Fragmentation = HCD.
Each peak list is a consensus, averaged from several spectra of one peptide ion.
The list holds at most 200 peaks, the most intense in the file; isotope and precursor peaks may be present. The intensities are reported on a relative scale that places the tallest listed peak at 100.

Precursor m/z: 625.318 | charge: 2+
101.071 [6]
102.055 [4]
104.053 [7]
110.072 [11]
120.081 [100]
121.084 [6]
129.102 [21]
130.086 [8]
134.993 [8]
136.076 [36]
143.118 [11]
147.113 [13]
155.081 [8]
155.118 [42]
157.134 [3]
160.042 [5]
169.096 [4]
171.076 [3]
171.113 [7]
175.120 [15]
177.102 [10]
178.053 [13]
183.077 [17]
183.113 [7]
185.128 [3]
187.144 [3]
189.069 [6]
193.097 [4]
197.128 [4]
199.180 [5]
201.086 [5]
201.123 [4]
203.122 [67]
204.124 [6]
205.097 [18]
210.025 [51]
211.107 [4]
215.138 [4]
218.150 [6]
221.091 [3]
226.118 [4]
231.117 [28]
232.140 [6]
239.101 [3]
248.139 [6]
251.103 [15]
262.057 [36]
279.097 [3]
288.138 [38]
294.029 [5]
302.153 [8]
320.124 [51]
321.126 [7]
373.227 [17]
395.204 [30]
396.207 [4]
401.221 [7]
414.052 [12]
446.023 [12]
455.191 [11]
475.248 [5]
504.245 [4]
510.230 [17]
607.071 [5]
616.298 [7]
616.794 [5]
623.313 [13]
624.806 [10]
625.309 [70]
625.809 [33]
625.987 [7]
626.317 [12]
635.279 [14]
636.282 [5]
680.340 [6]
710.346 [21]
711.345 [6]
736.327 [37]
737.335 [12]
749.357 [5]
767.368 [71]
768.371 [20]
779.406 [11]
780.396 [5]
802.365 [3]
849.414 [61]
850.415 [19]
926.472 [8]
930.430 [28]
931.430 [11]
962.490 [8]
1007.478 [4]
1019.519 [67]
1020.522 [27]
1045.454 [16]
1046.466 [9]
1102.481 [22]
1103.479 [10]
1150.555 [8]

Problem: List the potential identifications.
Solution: VMGILTC[Carbamidomethyl]QEAK (0.99)

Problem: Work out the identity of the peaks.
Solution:
101.071 imm(Q)
102.055 imm(E)
104.053 imm(M)
129.102 y(1)-18
130.086 y(1)-17
147.113 y(1)
201.123 y(2)-17
203.122 a(2)
204.124 a(2) isotope
218.150 y(2)
231.117 b(2)
288.138 b(3)
302.153 internal-MGI
373.227 a(4)
401.221 b(4)
475.248 y(4)
625.309 precursor(2+)
625.809 precursor(2+) isotope
626.317 precursor(2+) 2nd isotope
635.279 y(5)
636.282 y(5) isotope
736.327 y(6)
737.335 y(6) isotope
849.414 y(7)
850.415 y(7) isotope
962.490 y(8)
1019.519 y(9)
1020.522 y(9) isotope
1150.555 y(10)

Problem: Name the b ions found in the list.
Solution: b2, b3 and b4.